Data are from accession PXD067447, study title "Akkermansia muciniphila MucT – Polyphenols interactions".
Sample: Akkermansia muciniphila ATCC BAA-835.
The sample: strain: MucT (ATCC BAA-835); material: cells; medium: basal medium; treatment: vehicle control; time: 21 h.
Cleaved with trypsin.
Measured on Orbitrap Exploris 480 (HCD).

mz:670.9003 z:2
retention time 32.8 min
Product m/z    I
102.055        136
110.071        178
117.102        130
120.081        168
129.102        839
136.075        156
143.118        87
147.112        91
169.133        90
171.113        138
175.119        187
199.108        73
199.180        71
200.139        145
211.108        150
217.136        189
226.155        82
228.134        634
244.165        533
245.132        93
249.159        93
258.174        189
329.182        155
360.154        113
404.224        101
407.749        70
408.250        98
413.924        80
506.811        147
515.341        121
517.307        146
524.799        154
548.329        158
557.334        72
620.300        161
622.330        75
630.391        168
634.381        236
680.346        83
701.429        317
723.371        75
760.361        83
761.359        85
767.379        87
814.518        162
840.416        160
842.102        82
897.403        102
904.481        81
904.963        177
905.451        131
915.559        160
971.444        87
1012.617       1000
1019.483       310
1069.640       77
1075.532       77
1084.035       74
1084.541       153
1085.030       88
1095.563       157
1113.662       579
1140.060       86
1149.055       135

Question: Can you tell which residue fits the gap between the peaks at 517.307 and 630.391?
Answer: A residue mass of 113.084, that of leucine or isoleucine (L/I), matches the observed gap of 113.084.

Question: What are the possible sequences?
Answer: VQTPTLAILTQR
Est. probability: 99%

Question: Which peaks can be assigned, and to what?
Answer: y1 175.12, a2 200.14, b2-NH3 211.11, b2 228.13, b3 329.18, y3 404.22, y9(2+) 506.81, y4 517.31, y10-H2O(2+) 548.33, y10(2+) 557.33, y5 630.39, y6 701.43, y7 814.52, y8 915.56, y9 1012.62, y10 1113.66